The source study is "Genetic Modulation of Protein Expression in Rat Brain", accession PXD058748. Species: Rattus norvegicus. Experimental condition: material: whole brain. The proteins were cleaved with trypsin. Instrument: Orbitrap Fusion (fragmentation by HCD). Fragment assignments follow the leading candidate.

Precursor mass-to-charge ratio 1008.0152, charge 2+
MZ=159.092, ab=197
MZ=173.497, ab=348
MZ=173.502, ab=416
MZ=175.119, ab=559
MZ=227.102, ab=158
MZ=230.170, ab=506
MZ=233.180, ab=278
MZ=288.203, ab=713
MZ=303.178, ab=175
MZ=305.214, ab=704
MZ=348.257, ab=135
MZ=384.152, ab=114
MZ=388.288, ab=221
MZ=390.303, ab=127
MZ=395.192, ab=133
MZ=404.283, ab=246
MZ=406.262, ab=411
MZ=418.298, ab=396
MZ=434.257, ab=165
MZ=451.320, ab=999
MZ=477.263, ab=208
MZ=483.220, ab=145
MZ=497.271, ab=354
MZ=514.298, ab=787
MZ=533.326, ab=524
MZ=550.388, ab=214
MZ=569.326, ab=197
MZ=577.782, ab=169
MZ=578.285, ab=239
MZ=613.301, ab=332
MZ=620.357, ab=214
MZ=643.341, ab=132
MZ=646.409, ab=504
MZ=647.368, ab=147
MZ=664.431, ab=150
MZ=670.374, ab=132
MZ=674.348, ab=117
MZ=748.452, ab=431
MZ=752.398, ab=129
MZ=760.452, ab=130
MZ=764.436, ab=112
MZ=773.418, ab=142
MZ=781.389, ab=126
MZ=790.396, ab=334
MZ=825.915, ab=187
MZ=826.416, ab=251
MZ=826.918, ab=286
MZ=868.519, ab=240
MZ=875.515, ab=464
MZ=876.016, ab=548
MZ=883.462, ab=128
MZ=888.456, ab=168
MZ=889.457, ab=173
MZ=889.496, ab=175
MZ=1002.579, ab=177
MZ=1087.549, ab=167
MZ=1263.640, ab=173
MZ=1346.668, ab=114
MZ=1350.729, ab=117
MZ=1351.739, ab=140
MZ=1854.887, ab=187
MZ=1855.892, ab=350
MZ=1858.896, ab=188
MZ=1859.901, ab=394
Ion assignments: 175.119 y1; 288.203 y2; 514.298 y4; 643.341 y5; 406.262 b1; 569.326 b2; 670.374 b3; 1087.549 b7; 497.271 y4-17; 159.092 immonium W; 305.214 intact tag
Top hit: [TMTpro]-TYTMQGTWVEPELR
P(correct): 99%
Runners-up: nothing close
Molecular formula: C84[13C]7H140N20[15N]2O27S
Explained intensity: 25%
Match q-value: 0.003
Taxon: Rattus norvegicus
Order not shown by the fragments: M4-T7, W8-V9, P11-E12